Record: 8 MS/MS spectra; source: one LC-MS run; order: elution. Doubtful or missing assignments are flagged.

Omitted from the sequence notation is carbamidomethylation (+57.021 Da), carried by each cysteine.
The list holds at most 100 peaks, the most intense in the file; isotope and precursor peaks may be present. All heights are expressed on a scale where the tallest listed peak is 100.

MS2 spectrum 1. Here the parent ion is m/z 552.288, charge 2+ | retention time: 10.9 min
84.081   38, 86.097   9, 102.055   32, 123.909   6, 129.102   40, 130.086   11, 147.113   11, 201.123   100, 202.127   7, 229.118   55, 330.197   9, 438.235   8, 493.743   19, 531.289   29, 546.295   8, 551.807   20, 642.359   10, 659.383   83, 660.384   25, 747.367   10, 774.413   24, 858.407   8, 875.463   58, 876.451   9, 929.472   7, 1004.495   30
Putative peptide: VETDLRNEK [very strong, 99%]
Elemental formula: C45H78N14O18
What each peak is: 147.11 = y1 | 546.30 = y4 | 659.38 = y5 | 330.20 = y5^2 | 774.41 = y6 | 875.46 = y7 | 438.24 = y7^2 | 1004.50 = y8 | 229.12 = b2 | 129.10 = y1-H2O | 130.09 = y1-NH3 | 642.36 = y5-NH3 | 493.74 = y8-H2O^2 | 201.12 = a2 | 84.08 = immonium K-NH3 | 86.10 = immonium L/I | 102.06 = immonium E | 202.13 = a2+i | 660.38 = y5+i

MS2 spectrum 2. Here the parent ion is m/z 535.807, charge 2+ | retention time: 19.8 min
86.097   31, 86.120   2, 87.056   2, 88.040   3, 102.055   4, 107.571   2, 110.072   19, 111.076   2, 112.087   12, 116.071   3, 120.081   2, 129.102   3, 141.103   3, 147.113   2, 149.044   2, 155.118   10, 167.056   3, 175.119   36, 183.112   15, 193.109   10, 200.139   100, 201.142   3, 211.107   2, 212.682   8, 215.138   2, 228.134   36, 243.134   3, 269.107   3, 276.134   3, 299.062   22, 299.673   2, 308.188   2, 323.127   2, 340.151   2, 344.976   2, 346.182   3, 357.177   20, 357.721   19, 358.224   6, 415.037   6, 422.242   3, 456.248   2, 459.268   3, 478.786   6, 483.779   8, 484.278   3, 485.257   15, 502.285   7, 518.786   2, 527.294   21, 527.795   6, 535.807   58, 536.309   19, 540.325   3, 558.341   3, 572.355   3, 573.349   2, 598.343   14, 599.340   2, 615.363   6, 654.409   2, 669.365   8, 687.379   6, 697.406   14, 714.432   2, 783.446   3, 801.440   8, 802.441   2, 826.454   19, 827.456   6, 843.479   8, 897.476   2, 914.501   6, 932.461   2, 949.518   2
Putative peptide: unidentified

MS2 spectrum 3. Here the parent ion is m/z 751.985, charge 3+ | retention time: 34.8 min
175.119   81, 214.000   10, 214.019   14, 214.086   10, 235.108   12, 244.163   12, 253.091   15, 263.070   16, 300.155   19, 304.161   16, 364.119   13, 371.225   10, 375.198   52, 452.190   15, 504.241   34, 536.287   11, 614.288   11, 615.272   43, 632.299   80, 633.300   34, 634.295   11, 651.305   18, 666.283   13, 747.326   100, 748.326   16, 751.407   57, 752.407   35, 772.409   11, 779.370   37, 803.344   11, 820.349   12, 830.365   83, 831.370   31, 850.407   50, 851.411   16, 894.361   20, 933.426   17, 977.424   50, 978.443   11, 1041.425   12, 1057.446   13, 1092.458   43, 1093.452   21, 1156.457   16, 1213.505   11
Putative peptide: IGEVHDGAATM[Oxidation]DFM[Oxidation]DQEAER [very strong, 99%]
Elemental formula: C91H140N26O37S2
What each peak is: 175.12 = y1 | 304.16 = y2 | 375.20 = y3 | 504.24 = y4 | 632.30 = y5 | 747.33 = y6 | 894.36 = y7 | 1041.43 = y8 | 1156.46 = y9 | 300.16 = b3 | 536.29 = b5 | 651.31 = b6 | 779.37 = b8 | 850.41 = b9 | 1213.51 = b12 | 614.29 = y5-H2O | 615.27 = y5-NH3 | 830.37 = y7-CH4SO | 1092.46 = y9-CH4SO | 253.09 = int(HD) | 263.07 = int(M[Oxidation]D) | 364.12 = int(TM[Oxidation]D) | 633.30 = y5+i | 748.33 = y6+i | 831.37 = y7-CH4SO+i | 851.41 = b9+i | 1093.45 = y9-CH4SO+i

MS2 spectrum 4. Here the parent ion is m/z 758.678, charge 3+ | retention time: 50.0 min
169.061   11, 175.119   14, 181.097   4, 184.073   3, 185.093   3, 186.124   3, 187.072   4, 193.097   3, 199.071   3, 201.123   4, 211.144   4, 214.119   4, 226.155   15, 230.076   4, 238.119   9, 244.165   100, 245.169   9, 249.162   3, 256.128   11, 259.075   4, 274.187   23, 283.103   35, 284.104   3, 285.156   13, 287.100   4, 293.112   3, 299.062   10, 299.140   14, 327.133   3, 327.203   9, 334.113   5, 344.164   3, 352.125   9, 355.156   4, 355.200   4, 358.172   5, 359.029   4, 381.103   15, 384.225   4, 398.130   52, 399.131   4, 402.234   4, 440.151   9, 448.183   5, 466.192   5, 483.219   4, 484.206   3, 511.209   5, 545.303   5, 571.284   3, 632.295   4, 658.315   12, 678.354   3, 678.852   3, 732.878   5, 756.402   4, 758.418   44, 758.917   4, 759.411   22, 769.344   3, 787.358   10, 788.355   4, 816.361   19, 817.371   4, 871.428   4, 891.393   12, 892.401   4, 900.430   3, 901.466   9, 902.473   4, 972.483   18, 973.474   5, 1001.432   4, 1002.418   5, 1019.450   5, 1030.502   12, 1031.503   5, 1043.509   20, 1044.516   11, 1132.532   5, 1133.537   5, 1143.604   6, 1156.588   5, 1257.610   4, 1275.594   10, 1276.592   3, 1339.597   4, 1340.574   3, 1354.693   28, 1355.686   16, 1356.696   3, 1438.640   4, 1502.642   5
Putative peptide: unassigned

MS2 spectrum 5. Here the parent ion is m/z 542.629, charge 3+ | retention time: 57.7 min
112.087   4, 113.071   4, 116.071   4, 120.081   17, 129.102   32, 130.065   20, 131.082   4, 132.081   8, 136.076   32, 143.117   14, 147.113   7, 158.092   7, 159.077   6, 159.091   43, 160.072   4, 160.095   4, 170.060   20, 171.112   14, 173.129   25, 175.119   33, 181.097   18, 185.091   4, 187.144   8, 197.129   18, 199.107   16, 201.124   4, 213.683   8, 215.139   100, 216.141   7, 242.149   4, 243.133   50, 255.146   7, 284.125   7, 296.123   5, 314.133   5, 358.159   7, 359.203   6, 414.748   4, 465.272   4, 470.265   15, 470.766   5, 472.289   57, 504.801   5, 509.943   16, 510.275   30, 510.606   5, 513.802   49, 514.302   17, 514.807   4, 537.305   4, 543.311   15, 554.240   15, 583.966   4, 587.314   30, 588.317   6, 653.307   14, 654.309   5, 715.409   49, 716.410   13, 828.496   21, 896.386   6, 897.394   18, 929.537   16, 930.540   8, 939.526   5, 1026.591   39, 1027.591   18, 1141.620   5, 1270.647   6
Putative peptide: none found

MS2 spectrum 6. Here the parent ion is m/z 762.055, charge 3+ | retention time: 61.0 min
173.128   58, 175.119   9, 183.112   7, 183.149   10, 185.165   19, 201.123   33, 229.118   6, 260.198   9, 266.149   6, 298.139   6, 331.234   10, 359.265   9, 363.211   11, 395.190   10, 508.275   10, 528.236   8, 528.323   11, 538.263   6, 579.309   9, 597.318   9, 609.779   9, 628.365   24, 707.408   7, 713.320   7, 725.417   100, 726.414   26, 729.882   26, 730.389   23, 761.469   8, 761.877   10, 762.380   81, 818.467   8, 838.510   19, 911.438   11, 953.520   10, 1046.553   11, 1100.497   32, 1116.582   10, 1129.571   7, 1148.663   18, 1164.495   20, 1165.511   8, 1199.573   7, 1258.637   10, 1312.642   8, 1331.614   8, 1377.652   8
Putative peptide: IDPGPAM[Oxidation]DKNLYDLPPAELAK [strong, 90%]
Elemental formula: C102H162N24O33S
What each peak is: 331.23 = y3 | 628.37 = y6 | 725.42 = y7 | 363.21 = y7^2 | 838.51 = y8 | 953.52 = y9 | 1116.58 = y10 | 229.12 = b2 | 528.24 = b10^2 | 1331.61 = b12 | 707.41 = y7-H2O | 201.12 = a2 | 266.15 = int(PPA) | 298.14 = int(PAE) | 395.19 = int(PPAE) | 508.28 = int(PPAEL) | 579.31 = int(PPAELA) | 726.41 = y7+i

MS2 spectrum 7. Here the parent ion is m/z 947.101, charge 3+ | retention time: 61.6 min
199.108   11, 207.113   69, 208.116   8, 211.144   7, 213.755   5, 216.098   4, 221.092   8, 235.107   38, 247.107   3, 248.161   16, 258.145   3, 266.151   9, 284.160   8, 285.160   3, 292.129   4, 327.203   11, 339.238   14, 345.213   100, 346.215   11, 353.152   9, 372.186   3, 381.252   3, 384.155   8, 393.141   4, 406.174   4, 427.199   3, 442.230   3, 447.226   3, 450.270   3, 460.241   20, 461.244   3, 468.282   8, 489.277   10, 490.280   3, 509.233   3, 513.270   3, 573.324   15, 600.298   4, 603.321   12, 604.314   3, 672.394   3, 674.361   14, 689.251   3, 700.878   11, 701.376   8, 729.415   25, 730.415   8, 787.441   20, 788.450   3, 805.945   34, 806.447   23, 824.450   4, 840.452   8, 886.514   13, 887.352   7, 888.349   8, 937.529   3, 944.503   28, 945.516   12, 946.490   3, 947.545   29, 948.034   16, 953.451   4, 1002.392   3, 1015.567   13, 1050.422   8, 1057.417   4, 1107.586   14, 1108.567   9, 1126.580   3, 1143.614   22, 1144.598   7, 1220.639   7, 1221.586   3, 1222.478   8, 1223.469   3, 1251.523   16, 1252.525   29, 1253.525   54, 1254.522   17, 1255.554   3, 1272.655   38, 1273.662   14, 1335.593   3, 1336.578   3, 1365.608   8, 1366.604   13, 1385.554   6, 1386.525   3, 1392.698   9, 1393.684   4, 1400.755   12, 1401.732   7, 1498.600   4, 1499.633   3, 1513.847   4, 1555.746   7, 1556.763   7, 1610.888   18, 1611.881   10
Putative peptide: not identified

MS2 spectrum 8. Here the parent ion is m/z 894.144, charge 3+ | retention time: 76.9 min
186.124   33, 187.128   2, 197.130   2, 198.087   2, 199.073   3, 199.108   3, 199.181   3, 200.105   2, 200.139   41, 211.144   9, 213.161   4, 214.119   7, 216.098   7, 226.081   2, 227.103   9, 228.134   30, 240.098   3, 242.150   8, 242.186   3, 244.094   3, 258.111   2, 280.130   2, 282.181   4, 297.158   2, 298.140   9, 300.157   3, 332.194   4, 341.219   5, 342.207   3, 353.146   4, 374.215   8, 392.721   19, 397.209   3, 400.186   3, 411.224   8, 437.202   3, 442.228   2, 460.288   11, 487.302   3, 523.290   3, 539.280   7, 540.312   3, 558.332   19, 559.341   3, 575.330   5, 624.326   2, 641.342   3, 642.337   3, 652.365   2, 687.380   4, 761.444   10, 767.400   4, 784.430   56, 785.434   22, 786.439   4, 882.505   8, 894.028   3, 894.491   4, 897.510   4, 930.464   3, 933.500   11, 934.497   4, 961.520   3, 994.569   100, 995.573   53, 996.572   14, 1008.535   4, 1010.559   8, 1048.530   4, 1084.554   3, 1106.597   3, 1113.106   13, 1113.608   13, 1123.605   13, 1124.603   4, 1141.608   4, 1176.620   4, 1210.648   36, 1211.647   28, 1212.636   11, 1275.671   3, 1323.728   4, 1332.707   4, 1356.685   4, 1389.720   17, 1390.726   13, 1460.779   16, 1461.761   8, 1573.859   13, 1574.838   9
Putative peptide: no reliable match

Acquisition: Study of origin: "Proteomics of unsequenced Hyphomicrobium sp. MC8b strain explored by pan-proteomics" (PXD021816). The biological source of the sample is Hyphomicrobium sp. MC8b. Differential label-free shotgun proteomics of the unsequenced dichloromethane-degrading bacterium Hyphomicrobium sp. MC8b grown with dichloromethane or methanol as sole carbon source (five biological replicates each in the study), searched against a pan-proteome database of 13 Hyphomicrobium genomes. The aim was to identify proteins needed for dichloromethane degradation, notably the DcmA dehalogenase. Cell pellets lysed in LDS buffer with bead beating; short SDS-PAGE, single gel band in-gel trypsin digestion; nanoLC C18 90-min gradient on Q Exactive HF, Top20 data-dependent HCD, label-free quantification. Conditions of this sample: strain: MC8b; material: cells; medium: mineral minimal medium; time: exponential phase; genome: PRJEB40967. Cleavage enzyme: trypsin. What were the spectra measured on? Q Exactive HF.